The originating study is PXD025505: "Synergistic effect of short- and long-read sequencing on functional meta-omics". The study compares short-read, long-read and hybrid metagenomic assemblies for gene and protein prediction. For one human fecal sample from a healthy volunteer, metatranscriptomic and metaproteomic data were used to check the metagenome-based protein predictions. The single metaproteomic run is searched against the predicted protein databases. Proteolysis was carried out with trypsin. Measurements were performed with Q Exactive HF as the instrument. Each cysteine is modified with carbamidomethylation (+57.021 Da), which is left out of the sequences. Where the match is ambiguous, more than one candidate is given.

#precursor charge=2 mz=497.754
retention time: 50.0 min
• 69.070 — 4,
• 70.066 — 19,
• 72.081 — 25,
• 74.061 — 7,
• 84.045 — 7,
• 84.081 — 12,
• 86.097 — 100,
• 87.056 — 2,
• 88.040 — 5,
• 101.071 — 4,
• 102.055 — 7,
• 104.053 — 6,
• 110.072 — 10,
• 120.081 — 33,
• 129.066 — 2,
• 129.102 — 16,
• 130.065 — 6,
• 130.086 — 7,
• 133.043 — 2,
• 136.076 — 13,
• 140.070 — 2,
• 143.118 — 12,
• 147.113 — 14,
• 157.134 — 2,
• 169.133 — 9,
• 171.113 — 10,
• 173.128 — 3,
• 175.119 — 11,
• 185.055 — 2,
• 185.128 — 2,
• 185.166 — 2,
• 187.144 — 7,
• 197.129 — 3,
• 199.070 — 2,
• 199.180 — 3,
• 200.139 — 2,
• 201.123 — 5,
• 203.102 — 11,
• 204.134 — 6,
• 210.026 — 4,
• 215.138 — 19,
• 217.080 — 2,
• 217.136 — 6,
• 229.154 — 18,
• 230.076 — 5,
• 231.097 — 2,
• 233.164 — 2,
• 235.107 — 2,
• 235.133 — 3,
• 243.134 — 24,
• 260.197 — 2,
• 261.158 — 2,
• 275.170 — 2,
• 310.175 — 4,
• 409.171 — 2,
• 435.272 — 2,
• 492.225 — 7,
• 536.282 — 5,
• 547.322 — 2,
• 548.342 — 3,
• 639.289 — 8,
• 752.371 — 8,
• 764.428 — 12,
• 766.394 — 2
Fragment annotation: y1 +K = 147.113, y2 +G = 204.134, y3 +A = 275.170, y5 +GC = 492.225, y6 +F = 639.289, y7 +L = 752.371, b2 +IE = 243.134, y1-H2O = 129.102, y1-NH3 = 130.086, a2 = 215.138, int AG-CO = 101.071, int AG = 129.066, int LF-CO = 233.164, int LF = 261.158, imm E-H2O = 84.045, imm K-NH3 = 84.081, imm L/I = 86.097, imm E = 102.055, imm F = 120.081, imm C(cam) = 133.043
Best match: IELFGCAGK [very high]
Modifications: only the fixed ones | Monoisotopic mass: 993.4954 Da | Explained intensity: 52% | Cleavages seen: 6 of 8 | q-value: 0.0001 | Precursor neutral mass: 993.493 Da